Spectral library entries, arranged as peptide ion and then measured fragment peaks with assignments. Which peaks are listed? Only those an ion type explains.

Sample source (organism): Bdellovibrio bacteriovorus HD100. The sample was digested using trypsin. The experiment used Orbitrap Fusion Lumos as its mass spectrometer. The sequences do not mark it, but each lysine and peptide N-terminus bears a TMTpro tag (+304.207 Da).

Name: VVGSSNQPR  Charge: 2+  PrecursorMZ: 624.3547
175.1188 Th / 15 [y1] | 255.1444 Th / 51 [y2-NH3] | 272.1711 Th / 38 [y2]
305.2138 Th / 26 [tag ion] | 376.2871 Th / 44 [a1] | 400.2286 Th / 17 [y3]
404.2827 Th / 100 [b1] | 497.2467 Th / 12 [y4-NH3] | 503.3507 Th / 50 [b2]
514.2709 Th / 13 [y4] | 560.3717 Th / 30 [b3] | 601.3032 Th / 8 [y5]
615.3488 Th / 19 [prec-H2O++] | 615.8393 Th / 13 [prec-NH3++] | 647.4033 Th / 20 [b4]
716.4215 Th / 8 [b5-H2O] | 734.4364 Th / 20 [b5] | 745.3560 Th / 49 [y7]
844.4240 Th / 97 [y8] | 848.4800 Th / 31 [b6] | 976.5354 Th / 41 [b7]
Conf.: 99%

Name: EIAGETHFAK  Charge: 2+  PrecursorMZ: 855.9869
305.2140 Th / 37 [tag ion] | 434.2578 Th / 100 [b1] | 451.3204 Th / 70 [y1]
522.3553 Th / 62 [y2] | 547.3444 Th / 34 [b2] | 618.3739 Th / 36 [b3]
669.4223 Th / 40 [y3] | 804.4448 Th / 63 [b5] | 806.4891 Th / 51 [y4]
846.9740 Th / 55 [prec-H2O++] | 905.4886 Th / 37 [b6] | 907.5312 Th / 48 [y5]
1042.5502 Th / 45 [b7] | 1164.6337 Th / 81 [y8] | 1277.7015 Th / 46 [y9]
Conf.: 99%

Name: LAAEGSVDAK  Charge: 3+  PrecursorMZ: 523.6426
201.0867 Th / 6 [int AE] | 215.1023 Th / 7 [int VD] | 302.1344 Th / 3 [int SVD]
305.2139 Th / 8 [tag ion] | 359.1559 Th / 3 [int GSVD] | 390.3032 Th / 8 [a1]
418.2979 Th / 28 [b1] | 451.3194 Th / 70 [y1] | 489.3350 Th / 65 [b2]
532.3790 Th / 5 [a3] | 560.3719 Th / 94 [b3] | 619.3725 Th / 10 [y3-H2O]
637.3831 Th / 100 [y3] | 661.4183 Th / 5 [a4] | 689.4145 Th / 38 [b4]
718.4419 Th / 1 [y4-H2O] | 728.4262 Th / 1 [b5-H2O] | 736.4509 Th / 7 [y4]
746.4354 Th / 40 [b5] | 805.4730 Th / 12 [y5-H2O] | 815.4570 Th / 61 [b6-H2O]
833.4674 Th / 38 [b6] | 880.5071 Th / 1 [y6] | 1047.5625 Th / 2 [b8]
Conf.: 99%

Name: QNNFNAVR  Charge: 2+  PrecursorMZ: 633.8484
175.1188 Th / 100 [y1] | 257.1605 Th / 29 [y2-NH3] | 274.1861 Th / 14 [y2]
305.2136 Th / 18 [tag ion] | 328.1973 Th / 10 [y3-NH3] | 345.2242 Th / 35 [y3]
433.2732 Th / 64 [b1] | 442.2406 Th / 44 [y4-NH3] | 459.2654 Th / 20 [y4]
547.3167 Th / 47 [b2] | 606.3364 Th / 30 [y5] | 625.3312 Th / 40 [prec-NH3++]
661.3599 Th / 92 [b3] | 703.3513 Th / 21 [y6-NH3] | 720.3782 Th / 28 [y6]
780.4318 Th / 16 [a4] | 808.4291 Th / 45 [b4] | 817.3975 Th / 27 [y7-NH3]
834.4213 Th / 59 [y7] | 905.4453 Th / 11 [b5-NH3] | 922.4650 Th / 54 [b5]
965.5130 Th / 11 [a6] | 993.5079 Th / 69 [b6]
Conf.: 99%

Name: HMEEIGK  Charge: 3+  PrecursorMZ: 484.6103
221.6399 Th / 23 [b1++] | 233.0948 Th / 4 [int ME-CO] | 261.0898 Th / 7 [int ME]
287.1600 Th / 13 [b2++] | 305.2141 Th / 10 [tag ion] | 351.6813 Th / 56 [b3++]
390.1326 Th / 5 [int MEE] | 414.2776 Th / 21 [a1] | 416.2024 Th / 38 [b4++]
442.2727 Th / 100 [b1] | 451.3195 Th / 13 [y1] | 508.3406 Th / 91 [y2]
545.3185 Th / 3 [a2] | 573.3129 Th / 14 [b2] | 621.4242 Th / 18 [y3]
674.3607 Th / 2 [a3] | 702.3553 Th / 12 [b3] | 732.4565 Th / 4 [y4-H2O]
750.4676 Th / 9 [y4] | 831.3967 Th / 13 [b4] | 944.4737 Th / 1 [b5]
Conf.: 99%

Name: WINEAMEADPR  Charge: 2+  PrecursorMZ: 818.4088
175.1183 Th / 8 [y1] | 254.1600 Th / 2 [y2-H2O] | 255.1436 Th / 5 [y2-NH3]
272.1709 Th / 100 [y2] | 305.2147 Th / 2 [tag ion] | 463.2977 Th / 5 [a1]
491.2927 Th / 11 [b1] | 576.3796 Th / 2 [a2] | 604.3748 Th / 6 [b2]
718.4197 Th / 4 [b3] | 809.3968 Th / 1 [prec-H2O++] | 847.4583 Th / 6 [b4]
918.4938 Th / 6 [b5] | 1049.5374 Th / 3 [b6] | 1145.5273 Th / 2 [y10]
1178.5792 Th / 3 [b7] | 1249.6058 Th / 1 [b8] | 1346.6410 Th / 1 [b9-H2O]
1364.6437 Th / 17 [b9]
Conf.: 99%